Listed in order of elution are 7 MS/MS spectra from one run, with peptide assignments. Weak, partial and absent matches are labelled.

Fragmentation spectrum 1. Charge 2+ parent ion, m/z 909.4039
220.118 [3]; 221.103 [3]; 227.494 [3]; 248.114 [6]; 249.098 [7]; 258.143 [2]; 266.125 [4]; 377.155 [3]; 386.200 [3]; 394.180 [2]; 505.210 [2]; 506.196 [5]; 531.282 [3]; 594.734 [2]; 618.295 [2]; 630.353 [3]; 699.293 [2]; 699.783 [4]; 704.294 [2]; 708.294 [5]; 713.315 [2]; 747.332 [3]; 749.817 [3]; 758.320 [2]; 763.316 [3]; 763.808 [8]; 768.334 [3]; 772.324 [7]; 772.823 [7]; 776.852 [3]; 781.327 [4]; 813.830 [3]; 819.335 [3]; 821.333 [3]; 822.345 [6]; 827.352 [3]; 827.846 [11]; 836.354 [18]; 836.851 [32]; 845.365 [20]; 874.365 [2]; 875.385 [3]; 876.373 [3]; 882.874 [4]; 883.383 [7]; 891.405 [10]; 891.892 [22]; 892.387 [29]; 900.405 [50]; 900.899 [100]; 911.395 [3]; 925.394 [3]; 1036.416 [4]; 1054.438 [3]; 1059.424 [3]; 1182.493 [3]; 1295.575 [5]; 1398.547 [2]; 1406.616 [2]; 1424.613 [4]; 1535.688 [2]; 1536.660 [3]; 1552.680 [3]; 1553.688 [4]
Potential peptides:
1) QHQELQEQEVQQQK, carrying a calcium ion in place of two protons (+37.947 Da) at an undetermined site | 90%
Peak labels:
220.118 [3] = n/a; 221.103 [3] = n/a; 227.494 [3] = n/a; 248.114 [6] = b2-H2O; 249.098 [7] = b2-NH3; 258.143 [2] = y2-NH3; 266.125 [4] = b2; 377.155 [3] = b3-NH3; 386.200 [3] = y3-NH3; 394.180 [2] = b3; 505.210 [2] = b4-H2O; 506.196 [5] = b4-NH3; 531.282 [3] = y4; 594.734 [2] = b9++; 618.295 [2] = b5-H2O; 630.353 [3] = y5; 699.293 [2] = b11-H2O++; 699.783 [4] = b11-NH3++; 704.294 [2] = y11-NH3++; 708.294 [5] = b11++; 713.315 [2] = n/a; 747.332 [3] = b6-NH3; 749.817 [3] = n/a; 758.320 [2] = n/a; 763.316 [3] = b12-H2O++; 763.808 [8] = b12-NH3++; 768.334 [3] = y12-NH3++; 772.324 [7] = b12++; 772.823 [7] = b12++ M+1; 776.852 [3] = y12++; 781.327 [4] = n/a; 813.830 [3] = n/a; 819.335 [3] = n/a; 821.333 [3] = n/a; 822.345 [6] = n/a; 827.352 [3] = b13-H2O++; 827.846 [11] = b13-NH3++; 836.354 [18] = b13++; 836.851 [32] = y13-NH3++; 845.365 [20] = y13++; 874.365 [2] = n/a; 875.385 [3] = b7-H2O; 876.373 [3] = b7-NH3; 882.874 [4] = n/a; 883.383 [7] = n/a; 891.405 [10] = n/a; 891.892 [22] = n/a; 892.387 [29] = n/a; 900.405 [50] = prec-H2O++; 900.899 [100] = prec-NH3++; 911.395 [3] = n/a; 925.394 [3] = y7; 1036.416 [4] = y8-H2O; 1054.438 [3] = y8; 1059.424 [3] = n/a; 1182.493 [3] = y9; 1295.575 [5] = y10; 1398.547 [2] = b11-NH3; 1406.616 [2] = y11-H2O; 1424.613 [4] = y11; 1535.688 [2] = y12-NH3; 1536.660 [3] = n/a; 1552.680 [3] = y12; 1553.688 [4] = y12 M+1

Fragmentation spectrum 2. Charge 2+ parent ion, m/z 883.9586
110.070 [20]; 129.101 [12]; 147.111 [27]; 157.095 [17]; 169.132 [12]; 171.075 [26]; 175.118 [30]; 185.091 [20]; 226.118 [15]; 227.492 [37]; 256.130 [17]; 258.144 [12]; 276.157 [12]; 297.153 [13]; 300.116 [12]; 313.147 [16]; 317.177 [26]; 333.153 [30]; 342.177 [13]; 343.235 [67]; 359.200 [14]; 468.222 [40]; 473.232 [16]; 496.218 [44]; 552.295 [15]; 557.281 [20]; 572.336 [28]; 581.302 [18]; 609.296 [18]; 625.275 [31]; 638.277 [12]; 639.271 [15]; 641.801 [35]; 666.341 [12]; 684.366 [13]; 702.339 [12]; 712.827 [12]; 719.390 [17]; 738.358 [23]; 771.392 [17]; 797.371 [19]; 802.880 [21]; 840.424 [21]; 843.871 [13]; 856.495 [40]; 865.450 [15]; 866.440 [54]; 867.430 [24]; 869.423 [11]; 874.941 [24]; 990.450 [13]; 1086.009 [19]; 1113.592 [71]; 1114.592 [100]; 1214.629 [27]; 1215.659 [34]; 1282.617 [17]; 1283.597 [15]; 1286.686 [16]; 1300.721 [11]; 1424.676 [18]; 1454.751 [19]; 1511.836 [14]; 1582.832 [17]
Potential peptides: unidentified

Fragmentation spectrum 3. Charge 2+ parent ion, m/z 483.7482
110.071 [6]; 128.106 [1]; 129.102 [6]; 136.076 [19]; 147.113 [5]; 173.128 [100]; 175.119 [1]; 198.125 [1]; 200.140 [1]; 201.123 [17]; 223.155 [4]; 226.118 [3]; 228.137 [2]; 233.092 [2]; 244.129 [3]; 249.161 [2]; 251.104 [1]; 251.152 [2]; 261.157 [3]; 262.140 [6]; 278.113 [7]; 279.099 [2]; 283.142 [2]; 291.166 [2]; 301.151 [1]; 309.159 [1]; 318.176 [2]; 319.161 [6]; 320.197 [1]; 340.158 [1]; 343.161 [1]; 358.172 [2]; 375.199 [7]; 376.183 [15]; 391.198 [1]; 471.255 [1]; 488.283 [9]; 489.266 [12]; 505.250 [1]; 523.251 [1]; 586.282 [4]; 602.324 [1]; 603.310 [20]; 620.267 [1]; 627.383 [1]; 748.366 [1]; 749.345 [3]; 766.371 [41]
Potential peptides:
1) SLYNLGGN(+0.98)K | 90%
2) SLYN(+0.98)LGGNK | 5%
Elemental formula: C42H67N11O15; Explained intensity: 80%; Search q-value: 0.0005
Peak labels (top candidate):
110.071 [6] = n/a; 128.106 [1] = n/a; 129.102 [6] = y1-H2O; 136.076 [19] = immonium Y; 147.113 [5] = y1; 173.128 [100] = a2; 175.119 [1] = n/a; 198.125 [1] = n/a; 200.140 [1] = n/a; 201.123 [17] = b2; 223.155 [4] = n/a; 226.118 [3] = n/a; 228.137 [2] = n/a; 233.092 [2] = n/a; 244.129 [3] = y2-H2O; 249.161 [2] = n/a; 251.104 [1] = n/a; 251.152 [2] = n/a; 261.157 [3] = n/a; 262.140 [6] = y2; 278.113 [7] = YN internal; 279.099 [2] = n/a; 283.142 [2] = n/a; 291.166 [2] = n/a; 301.151 [1] = y3-H2O; 309.159 [1] = n/a; 318.176 [2] = n/a; 319.161 [6] = y3; 320.197 [1] = n/a; 340.158 [1] = n/a; 343.161 [1] = LGGN(+0.98) internal; 358.172 [2] = y4-H2O; 375.199 [7] = n/a; 376.183 [15] = y4; 391.198 [1] = LYN internal; 471.255 [1] = n/a; 488.283 [9] = n/a; 489.266 [12] = y5; 505.250 [1] = n/a; 523.251 [1] = n/a; 586.282 [4] = y6-NH3; 602.324 [1] = n/a; 603.310 [20] = y6; 620.267 [1] = n/a; 627.383 [1] = n/a; 748.366 [1] = n/a; 749.345 [3] = y7-NH3; 766.371 [41] = y7

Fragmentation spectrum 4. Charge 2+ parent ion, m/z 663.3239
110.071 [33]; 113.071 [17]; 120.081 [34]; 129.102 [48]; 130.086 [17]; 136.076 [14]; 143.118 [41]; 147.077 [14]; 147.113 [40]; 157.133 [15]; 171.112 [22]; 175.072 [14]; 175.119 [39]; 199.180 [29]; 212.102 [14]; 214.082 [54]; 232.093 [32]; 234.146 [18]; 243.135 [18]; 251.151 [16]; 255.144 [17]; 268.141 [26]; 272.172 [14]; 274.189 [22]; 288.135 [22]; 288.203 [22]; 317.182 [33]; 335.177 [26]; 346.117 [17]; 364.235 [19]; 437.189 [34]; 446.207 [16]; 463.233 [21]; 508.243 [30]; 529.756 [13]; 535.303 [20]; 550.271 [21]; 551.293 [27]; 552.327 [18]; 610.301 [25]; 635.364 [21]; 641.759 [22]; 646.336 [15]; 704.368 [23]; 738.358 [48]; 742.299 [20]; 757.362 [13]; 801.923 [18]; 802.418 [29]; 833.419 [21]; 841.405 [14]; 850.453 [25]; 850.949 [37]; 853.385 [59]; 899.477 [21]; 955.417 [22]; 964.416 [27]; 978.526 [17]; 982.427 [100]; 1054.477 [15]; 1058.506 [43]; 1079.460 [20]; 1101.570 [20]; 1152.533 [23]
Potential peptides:
1) FTDKEWETIR picked at isotope +1 | 35%
Peak labels:
110.071 [33] = n/a; 113.071 [17] = n/a; 120.081 [34] = immonium F; 129.102 [48] = n/a; 130.086 [17] = n/a; 136.076 [14] = n/a; 143.118 [41] = n/a; 147.077 [14] = n/a; 147.113 [40] = n/a; 157.133 [15] = n/a; 171.112 [22] = n/a; 175.072 [14] = n/a; 175.119 [39] = y1; 199.180 [29] = n/a; 212.102 [14] = n/a; 214.082 [54] = n/a; 232.093 [32] = n/a; 234.146 [18] = n/a; 243.135 [18] = n/a; 251.151 [16] = n/a; 255.144 [17] = n/a; 268.141 [26] = n/a; 272.172 [14] = n/a; 274.189 [22] = n/a; 288.135 [22] = n/a; 288.203 [22] = y2; 317.182 [33] = n/a; 335.177 [26] = n/a; 346.117 [17] = n/a; 364.235 [19] = n/a; 437.189 [34] = n/a; 446.207 [16] = n/a; 463.233 [21] = n/a; 508.243 [30] = n/a; 529.756 [13] = n/a; 535.303 [20] = n/a; 550.271 [21] = n/a; 551.293 [27] = n/a; 552.327 [18] = n/a; 610.301 [25] = n/a; 635.364 [21] = n/a; 641.759 [22] = n/a; 646.336 [15] = n/a; 704.368 [23] = y5; 738.358 [48] = n/a; 742.299 [20] = n/a; 757.362 [13] = n/a; 801.923 [18] = n/a; 802.418 [29] = n/a; 833.419 [21] = y6; 841.405 [14] = n/a; 850.453 [25] = n/a; 850.949 [37] = n/a; 853.385 [59] = n/a; 899.477 [21] = n/a; 955.417 [22] = n/a; 964.416 [27] = n/a; 978.526 [17] = n/a; 982.427 [100] = n/a; 1054.477 [15] = n/a; 1058.506 [43] = y8-H2O; 1079.460 [20] = n/a; 1101.570 [20] = n/a; 1152.533 [23] = n/a

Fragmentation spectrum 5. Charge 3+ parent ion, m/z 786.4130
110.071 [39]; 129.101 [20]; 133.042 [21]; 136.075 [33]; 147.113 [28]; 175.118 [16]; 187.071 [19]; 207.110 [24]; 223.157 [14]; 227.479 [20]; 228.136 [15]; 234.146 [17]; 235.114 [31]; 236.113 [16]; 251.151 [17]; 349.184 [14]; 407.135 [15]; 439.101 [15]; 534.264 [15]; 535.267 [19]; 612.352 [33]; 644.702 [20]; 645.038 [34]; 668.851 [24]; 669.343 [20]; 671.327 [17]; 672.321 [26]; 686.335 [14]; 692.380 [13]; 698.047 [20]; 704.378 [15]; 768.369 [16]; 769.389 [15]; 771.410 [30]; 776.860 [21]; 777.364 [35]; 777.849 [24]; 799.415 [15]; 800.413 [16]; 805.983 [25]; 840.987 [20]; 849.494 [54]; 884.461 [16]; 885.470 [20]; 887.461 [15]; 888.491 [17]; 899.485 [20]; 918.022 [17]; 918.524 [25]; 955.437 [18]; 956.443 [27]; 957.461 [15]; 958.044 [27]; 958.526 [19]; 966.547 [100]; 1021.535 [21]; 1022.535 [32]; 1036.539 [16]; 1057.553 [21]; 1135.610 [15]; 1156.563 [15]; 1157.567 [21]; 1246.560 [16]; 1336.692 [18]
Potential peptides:
1) YTC(+57.02)PHSAEILAAYRPVVRPR picked at isotope +1 | 85%
Elemental formula: C105H166N32O28S; Explained intensity: 33%; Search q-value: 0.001
Peak labels:
110.071 [39] = immonium H; 129.101 [20] = n/a; 133.042 [21] = immonium C(cam); 136.075 [33] = immonium Y; 147.113 [28] = n/a; 175.118 [16] = y1; 187.071 [19] = n/a; 207.110 [24] = n/a; 223.157 [14] = n/a; 227.479 [20] = n/a; 228.136 [15] = n/a; 234.146 [17] = n/a; 235.114 [31] = n/a; 236.113 [16] = n/a; 251.151 [17] = n/a; 349.184 [14] = n/a; 407.135 [15] = b3-H2O; 439.101 [15] = n/a; 534.264 [15] = n/a; 535.267 [19] = n/a; 612.352 [33] = n/a; 644.702 [20] = y17+++; 645.038 [34] = y17+++ M+1; 668.851 [24] = n/a; 669.343 [20] = n/a; 671.327 [17] = n/a; 672.321 [26] = n/a; 686.335 [14] = n/a; 692.380 [13] = n/a; 698.047 [20] = y18+++; 704.378 [15] = n/a; 768.369 [16] = n/a; 769.389 [15] = n/a; 771.410 [30] = n/a; 776.860 [21] = n/a; 777.364 [35] = n/a; 777.849 [24] = n/a; 799.415 [15] = n/a; 800.413 [16] = n/a; 805.983 [25] = y14++; 840.987 [20] = y15-NH3++; 849.494 [54] = y15++; 884.461 [16] = n/a; 885.470 [20] = n/a; 887.461 [15] = n/a; 888.491 [17] = n/a; 899.485 [20] = n/a; 918.022 [17] = y16++; 918.524 [25] = y16++ M+1; 955.437 [18] = n/a; 956.443 [27] = n/a; 957.461 [15] = n/a; 958.044 [27] = y17-NH3++; 958.526 [19] = n/a; 966.547 [100] = y17++; 1021.535 [21] = n/a; 1022.535 [32] = n/a; 1036.539 [16] = n/a; 1057.553 [21] = n/a; 1135.610 [15] = n/a; 1156.563 [15] = n/a; 1157.567 [21] = n/a; 1246.560 [16] = n/a; 1336.692 [18] = n/a

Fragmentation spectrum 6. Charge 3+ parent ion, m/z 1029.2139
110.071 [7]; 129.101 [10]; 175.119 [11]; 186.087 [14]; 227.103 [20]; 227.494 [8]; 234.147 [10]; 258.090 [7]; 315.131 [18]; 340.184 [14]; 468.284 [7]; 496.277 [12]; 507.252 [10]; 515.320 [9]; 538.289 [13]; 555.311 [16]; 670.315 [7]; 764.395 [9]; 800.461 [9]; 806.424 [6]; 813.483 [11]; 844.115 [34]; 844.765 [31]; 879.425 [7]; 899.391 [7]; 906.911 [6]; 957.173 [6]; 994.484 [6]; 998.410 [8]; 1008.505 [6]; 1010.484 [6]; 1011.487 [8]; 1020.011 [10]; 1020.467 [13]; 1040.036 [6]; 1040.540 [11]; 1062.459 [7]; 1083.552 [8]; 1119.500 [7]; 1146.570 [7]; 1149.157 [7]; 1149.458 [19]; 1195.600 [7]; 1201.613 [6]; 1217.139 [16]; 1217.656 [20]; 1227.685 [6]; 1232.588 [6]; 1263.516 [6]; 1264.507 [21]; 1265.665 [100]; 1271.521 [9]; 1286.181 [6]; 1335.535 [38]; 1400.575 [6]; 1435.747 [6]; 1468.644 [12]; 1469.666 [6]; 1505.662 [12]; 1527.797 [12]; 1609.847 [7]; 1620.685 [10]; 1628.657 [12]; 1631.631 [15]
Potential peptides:
1) SKPELPPGLSPEATAPITASRPEGGEPALSK picked at isotope +1 | 60%
Peak labels:
110.071 [7] = n/a; 129.101 [10] = y1-H2O; 175.119 [11] = n/a; 186.087 [14] = n/a; 227.103 [20] = n/a; 227.494 [8] = n/a; 234.147 [10] = y2; 258.090 [7] = n/a; 315.131 [18] = n/a; 340.184 [14] = PEL internal; 468.284 [7] = KPEL internal; 496.277 [12] = n/a; 507.252 [10] = n/a; 515.320 [9] = y5; 538.289 [13] = b5-NH3; 555.311 [16] = b5; 670.315 [7] = n/a; 764.395 [9] = n/a; 800.461 [9] = n/a; 806.424 [6] = n/a; 813.483 [11] = n/a; 844.115 [34] = n/a; 844.765 [31] = n/a; 879.425 [7] = n/a; 899.391 [7] = n/a; 906.911 [6] = n/a; 957.173 [6] = y29+++; 994.484 [6] = n/a; 998.410 [8] = n/a; 1008.505 [6] = n/a; 1010.484 [6] = n/a; 1011.487 [8] = n/a; 1020.011 [10] = n/a; 1020.467 [13] = n/a; 1040.036 [6] = y21++; 1040.540 [11] = y21++ M+1; 1062.459 [7] = n/a; 1083.552 [8] = y22++; 1119.500 [7] = n/a; 1146.570 [7] = n/a; 1149.157 [7] = n/a; 1149.458 [19] = n/a; 1195.600 [7] = n/a; 1201.613 [6] = n/a; 1217.139 [16] = y25++; 1217.656 [20] = n/a; 1227.685 [6] = n/a; 1232.588 [6] = n/a; 1263.516 [6] = n/a; 1264.507 [21] = n/a; 1265.665 [100] = y26++; 1271.521 [9] = n/a; 1286.181 [6] = n/a; 1335.535 [38] = n/a; 1400.575 [6] = n/a; 1435.747 [6] = n/a; 1468.644 [12] = n/a; 1469.666 [6] = n/a; 1505.662 [12] = n/a; 1527.797 [12] = n/a; 1609.847 [7] = y16; 1620.685 [10] = n/a; 1628.657 [12] = n/a; 1631.631 [15] = n/a

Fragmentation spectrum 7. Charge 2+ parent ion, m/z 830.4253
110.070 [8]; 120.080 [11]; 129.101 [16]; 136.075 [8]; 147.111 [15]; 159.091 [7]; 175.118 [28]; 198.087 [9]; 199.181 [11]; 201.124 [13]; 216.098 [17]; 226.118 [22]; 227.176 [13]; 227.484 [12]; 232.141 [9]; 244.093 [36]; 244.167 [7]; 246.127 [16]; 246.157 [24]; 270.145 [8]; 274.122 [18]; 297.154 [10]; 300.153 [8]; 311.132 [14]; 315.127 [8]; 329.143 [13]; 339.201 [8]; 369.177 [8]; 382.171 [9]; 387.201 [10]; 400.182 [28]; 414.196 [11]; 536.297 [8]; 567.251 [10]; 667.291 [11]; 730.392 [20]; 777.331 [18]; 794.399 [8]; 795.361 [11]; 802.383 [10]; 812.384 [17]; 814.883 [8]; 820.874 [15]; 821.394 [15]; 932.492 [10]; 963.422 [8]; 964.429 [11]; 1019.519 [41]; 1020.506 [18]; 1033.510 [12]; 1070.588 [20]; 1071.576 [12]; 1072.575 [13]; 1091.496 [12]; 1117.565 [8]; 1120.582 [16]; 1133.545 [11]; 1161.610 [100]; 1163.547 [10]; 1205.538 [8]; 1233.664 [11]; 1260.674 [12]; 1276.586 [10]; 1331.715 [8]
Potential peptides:
1) EAQAVPAALPELEATK with a sodium ion in place of a proton (+21.982 Da) (unlocalised) | 40%
Peak labels:
110.070 [8] = n/a; 120.080 [11] = n/a; 129.101 [16] = y1-H2O; 136.075 [8] = n/a; 147.111 [15] = y1; 159.091 [7] = n/a; 175.118 [28] = n/a; 198.087 [9] = n/a; 199.181 [11] = n/a; 201.124 [13] = n/a; 216.098 [17] = n/a; 226.118 [22] = n/a; 227.176 [13] = n/a; 227.484 [12] = n/a; 232.141 [9] = n/a; 244.093 [36] = n/a; 244.167 [7] = n/a; 246.127 [16] = n/a; 246.157 [24] = n/a; 270.145 [8] = n/a; 274.122 [18] = n/a; 297.154 [10] = n/a; 300.153 [8] = n/a; 311.132 [14] = b3-H2O; 315.127 [8] = n/a; 329.143 [13] = b3; 339.201 [8] = AVPA internal; 369.177 [8] = n/a; 382.171 [9] = b4-H2O; 387.201 [10] = n/a; 400.182 [28] = b4; 414.196 [11] = n/a; 536.297 [8] = n/a; 567.251 [10] = n/a; 667.291 [11] = n/a; 730.392 [20] = y14++; 777.331 [18] = n/a; 794.399 [8] = n/a; 795.361 [11] = n/a; 802.383 [10] = n/a; 812.384 [17] = n/a; 814.883 [8] = n/a; 820.874 [15] = n/a; 821.394 [15] = n/a; 932.492 [10] = n/a; 963.422 [8] = n/a; 964.429 [11] = n/a; 1019.519 [41] = n/a; 1020.506 [18] = n/a; 1033.510 [12] = n/a; 1070.588 [20] = n/a; 1071.576 [12] = n/a; 1072.575 [13] = n/a; 1091.496 [12] = n/a; 1117.565 [8] = n/a; 1120.582 [16] = n/a; 1133.545 [11] = n/a; 1161.610 [100] = y11; 1163.547 [10] = n/a; 1205.538 [8] = n/a; 1233.664 [11] = n/a; 1260.674 [12] = y12; 1276.586 [10] = n/a; 1331.715 [8] = y13

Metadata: Material from Bos taurus was analysed. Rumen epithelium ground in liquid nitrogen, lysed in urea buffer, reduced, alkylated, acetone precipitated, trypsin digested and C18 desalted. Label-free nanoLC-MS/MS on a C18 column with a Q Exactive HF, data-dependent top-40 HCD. Experimental condition: strain: Holstein; material: rumen epithelium. For digestion, trypsin was used. MS/MS on Q Exactive HF, fragmentation by HCD.